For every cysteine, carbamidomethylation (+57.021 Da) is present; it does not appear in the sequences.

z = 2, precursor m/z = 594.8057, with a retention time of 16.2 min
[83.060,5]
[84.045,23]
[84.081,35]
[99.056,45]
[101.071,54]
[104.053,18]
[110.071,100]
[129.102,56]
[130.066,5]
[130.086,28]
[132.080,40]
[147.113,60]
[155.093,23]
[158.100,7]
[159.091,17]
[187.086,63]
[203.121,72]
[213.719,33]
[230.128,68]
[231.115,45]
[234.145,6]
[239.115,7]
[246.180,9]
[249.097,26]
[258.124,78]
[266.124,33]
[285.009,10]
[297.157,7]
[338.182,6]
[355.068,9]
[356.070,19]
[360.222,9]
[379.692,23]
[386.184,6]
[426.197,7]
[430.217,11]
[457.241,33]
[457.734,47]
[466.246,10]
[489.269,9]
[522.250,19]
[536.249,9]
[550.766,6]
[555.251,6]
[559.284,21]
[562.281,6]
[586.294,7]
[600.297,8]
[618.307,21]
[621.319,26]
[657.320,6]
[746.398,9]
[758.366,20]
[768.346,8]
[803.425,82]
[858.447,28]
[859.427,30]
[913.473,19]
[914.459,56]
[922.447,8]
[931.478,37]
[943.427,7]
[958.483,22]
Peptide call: MVVTHVSNSSK
How sure: 0.99
Modifications: none | Formula: C49H85N15O17S | Share of listed intensity explained: 35% | Protein: ELMO domain-containing protein (DPMN_175949, A0A9D4E635) | Position in protein: 121-131 | Protein's organism: Dreissena polymorpha | Precursor neutral mass: 1187.597 Da | Residues the ladder does not order: M1-V2, S7-S9
Matched peaks:
84.08: K-NH3 immonium
104.05: M immonium
110.07: H immonium
129.10: y1-H2O
130.09: y1-NH3
147.11: y1
203.12: a2
231.12: b2
234.15: y2
338.18: VTH internal
379.69: y7²⁺
430.22: y8²⁺
522.25: y5
586.29: precursor-NH3²⁺
621.32: y6
859.43: y8
958.48: y9

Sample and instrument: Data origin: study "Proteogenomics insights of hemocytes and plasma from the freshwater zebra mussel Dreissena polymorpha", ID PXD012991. Sample origin: Dreissena polymorpha. The proteins underwent trypsin digestion. Which instrument? Q Exactive.